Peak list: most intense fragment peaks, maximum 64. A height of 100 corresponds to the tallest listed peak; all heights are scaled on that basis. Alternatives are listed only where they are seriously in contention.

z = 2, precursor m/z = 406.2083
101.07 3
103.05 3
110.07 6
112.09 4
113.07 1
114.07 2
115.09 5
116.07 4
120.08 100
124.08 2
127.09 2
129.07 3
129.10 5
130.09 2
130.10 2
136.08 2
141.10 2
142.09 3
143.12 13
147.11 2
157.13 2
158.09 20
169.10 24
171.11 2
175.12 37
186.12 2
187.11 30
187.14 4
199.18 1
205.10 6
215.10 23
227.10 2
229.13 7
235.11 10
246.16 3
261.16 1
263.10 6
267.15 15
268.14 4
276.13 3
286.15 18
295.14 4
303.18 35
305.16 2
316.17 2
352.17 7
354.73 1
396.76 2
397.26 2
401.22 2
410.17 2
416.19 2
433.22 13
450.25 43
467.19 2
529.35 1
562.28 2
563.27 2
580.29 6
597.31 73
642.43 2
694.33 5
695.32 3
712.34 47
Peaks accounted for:
120.08 → imm. F
597.31 → y5
712.34 → y6
450.25 → y4
175.12 → y1
303.18 → y3
187.11 → a2
215.10 → b2
158.09 → y1-NH3
286.15 → y3-NH3
267.15 → int. FF-CO
433.22 → y4-NH3
235.11 → int. DF-CO
352.17 → int. FFG
229.13 → y2-NH3
580.29 → y5-NH3
263.10 → int. DF
205.10 → int. FG
694.33 → y6-H2O
112.09 → imm. R-NH3
295.14 → int. FF
695.32 → y6-NH3
101.07 → int. GA-CO
276.13 → int. FGA
246.16 → y2
129.07 → int. GA
467.19 → int. DFFG
410.17 → int. DFF
Top candidate: VDFFGAR (0.99)
Elemental formula: C38H54N10O10; Precursor error: -0.5 ppm; Intensity explained: 82%

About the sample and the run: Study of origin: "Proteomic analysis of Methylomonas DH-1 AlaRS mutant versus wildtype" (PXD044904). Sampled organism(s): Methylomonas sp. Recorded for this sample: strain: DH-1; material: cells; medium: nitrate mineral salts medium with 20% methane. The digesting enzyme was trypsin. Peptides were fragmented with HCD and the spectra were recorded on Q Exactive Plus.